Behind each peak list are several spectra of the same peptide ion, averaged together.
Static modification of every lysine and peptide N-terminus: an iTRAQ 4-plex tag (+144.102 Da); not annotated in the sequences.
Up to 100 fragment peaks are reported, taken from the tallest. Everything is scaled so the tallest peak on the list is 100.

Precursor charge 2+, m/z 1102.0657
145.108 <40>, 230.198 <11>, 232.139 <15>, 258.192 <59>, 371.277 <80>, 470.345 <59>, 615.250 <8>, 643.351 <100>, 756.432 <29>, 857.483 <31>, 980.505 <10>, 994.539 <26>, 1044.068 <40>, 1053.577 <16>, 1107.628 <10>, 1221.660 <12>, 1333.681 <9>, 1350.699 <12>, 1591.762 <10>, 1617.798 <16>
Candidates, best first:
1) IIVTS[+79.9663]DENLHTLPSGAVGR, 0.65
2) IIVT[+79.9663]SDENLHTLPSGAVGR, 0.35
Ions assigned, taking the likeliest candidate:
- 643.35: y7+
- 371.28: b2+
- 470.35: b3+
- 258.19: b1+
- 145.11: cleaved tag
- 857.48: y9+
- 756.43: y8+
- 994.54: y10+
- 232.14: y2+
- 1350.70: y13+
- 1221.66: y12+
- 230.20: a1+
- 1107.63: y11+
- 1333.68: y13-NH3+

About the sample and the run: Biological source: Plasmodium falciparum. Precursors were fragmented using HCD.